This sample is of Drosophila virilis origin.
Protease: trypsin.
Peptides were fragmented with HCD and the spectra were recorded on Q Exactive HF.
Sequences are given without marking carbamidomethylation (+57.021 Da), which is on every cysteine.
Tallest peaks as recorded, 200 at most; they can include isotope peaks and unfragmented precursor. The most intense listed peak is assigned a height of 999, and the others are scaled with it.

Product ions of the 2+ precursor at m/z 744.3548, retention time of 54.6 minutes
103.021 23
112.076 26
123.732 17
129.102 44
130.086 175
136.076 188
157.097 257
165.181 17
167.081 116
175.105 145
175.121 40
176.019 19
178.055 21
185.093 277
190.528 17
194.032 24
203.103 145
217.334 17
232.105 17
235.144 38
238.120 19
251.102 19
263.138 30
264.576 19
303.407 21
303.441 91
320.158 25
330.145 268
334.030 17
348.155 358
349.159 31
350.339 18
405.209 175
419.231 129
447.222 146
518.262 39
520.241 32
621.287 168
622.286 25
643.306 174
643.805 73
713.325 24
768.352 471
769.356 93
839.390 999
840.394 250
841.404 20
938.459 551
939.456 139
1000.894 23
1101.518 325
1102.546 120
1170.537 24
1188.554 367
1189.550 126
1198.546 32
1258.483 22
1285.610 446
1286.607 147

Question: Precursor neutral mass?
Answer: 1486.695 Da, found by subtracting 1.00728 from the m/z and multiplying the difference by 2.

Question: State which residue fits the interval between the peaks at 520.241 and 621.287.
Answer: The match is threonine (T): gap 101.046, residue mass 101.048.

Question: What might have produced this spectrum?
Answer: TTPSYVAFTESER (very strong, 99%)

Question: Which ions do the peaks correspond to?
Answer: Y immonium 136.08; a2 175.11; y1 175.12; b2-H2O 185.09; b2 203.10; internal-YV-CO 235.14; internal-SY 251.10; internal-YV 263.14; internal-AFT 320.16; internal-PSY-H2O 330.15; internal-PSY 348.16; internal-PSY 13C 349.16; internal-VAFT 419.23; internal-PSYV 447.22; internal-PSYVA 518.26; y4 520.24; y5 621.29; y5 13C 622.29; y11++ 643.31; y11++ 13C 643.81; y6 768.35; y6 13C 769.36; y7 839.39; y7 13C 840.39; y7 13C2 841.40; y8 938.46; y8 13C 939.46; y9 1101.52; y10-H2O 1170.54; y10 1188.55; y10 13C 1189.55; y11 1285.61; y11 13C 1286.61

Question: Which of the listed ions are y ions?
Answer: y1, y4, y5, y6, y7, y8, y9, y10 and y11.